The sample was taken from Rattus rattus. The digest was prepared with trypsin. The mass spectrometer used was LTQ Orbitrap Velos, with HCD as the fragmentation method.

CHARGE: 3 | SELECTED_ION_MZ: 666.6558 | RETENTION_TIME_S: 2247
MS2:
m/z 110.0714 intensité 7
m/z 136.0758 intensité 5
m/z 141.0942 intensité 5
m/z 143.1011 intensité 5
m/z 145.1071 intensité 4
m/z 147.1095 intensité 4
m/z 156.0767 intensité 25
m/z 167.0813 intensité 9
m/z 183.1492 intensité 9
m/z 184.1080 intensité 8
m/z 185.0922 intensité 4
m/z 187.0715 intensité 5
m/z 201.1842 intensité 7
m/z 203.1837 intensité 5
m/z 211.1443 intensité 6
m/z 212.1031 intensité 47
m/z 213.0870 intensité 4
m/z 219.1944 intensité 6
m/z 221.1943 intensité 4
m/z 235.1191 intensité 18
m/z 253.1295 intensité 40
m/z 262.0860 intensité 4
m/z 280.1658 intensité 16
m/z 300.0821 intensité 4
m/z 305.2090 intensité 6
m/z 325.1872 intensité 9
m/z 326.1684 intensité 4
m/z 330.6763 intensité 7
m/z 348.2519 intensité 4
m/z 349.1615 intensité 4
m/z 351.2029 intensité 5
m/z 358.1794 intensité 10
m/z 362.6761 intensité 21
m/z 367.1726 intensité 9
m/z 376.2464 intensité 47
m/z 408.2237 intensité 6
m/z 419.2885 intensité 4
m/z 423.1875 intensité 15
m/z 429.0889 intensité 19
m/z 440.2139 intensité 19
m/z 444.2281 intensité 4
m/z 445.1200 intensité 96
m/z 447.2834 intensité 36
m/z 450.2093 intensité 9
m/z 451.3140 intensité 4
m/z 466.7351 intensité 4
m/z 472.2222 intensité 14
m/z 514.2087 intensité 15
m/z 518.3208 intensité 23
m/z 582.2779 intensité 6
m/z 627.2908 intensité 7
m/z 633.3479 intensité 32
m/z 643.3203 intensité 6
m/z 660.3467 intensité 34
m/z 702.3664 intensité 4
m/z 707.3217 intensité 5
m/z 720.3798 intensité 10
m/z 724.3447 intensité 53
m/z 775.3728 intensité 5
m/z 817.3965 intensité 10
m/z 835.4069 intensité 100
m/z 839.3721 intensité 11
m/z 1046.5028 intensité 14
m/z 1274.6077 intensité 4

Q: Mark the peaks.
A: y1 = 156.0767, y2 = 253.1295, y3 = 367.1726, y4 = 514.2087, y5 = 627.2908, y6 = 724.3447, y6 2+ = 362.6761, y7 = 839.3721, y10 2+ = 582.2779, b1 = 376.2464, b2 = 447.2834, b3 = 518.3208, b4 = 633.3479, b5 = 720.3798, b6 = 835.4069, b8 = 1046.5028, b10 = 1274.6077, y2-H2O = 235.1191, y3-H2O = 349.1615, y4-CH4SO = 450.2093, y6-CH4SO = 660.3467, y6-NH3 = 707.3217, y6-CH4SO 2+ = 330.6763, y7-CH4SO = 775.3728, b5-H2O = 702.3664, b6-H2O = 817.3965, a1 = 348.2519, a2 = 419.2885, int PL-CO = 183.1492, int PN-CO = 184.1080, int DP-CO = 185.0922, int AD = 187.0715, int PL = 211.1443, int PN = 212.1031, int DP = 213.0870, int M(ox)N = 262.0860, int PNL = 325.1872, int LDP = 326.1684, int PLM(ox) = 358.1794, int DPNL = 440.2139, int PLM(ox)N = 472.2222, imm. H = 110.0714, whole tag = 305.2090

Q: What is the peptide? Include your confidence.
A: (itraq8)-AAADSDPNLDPLM(ox)NPH
Match probability: 99%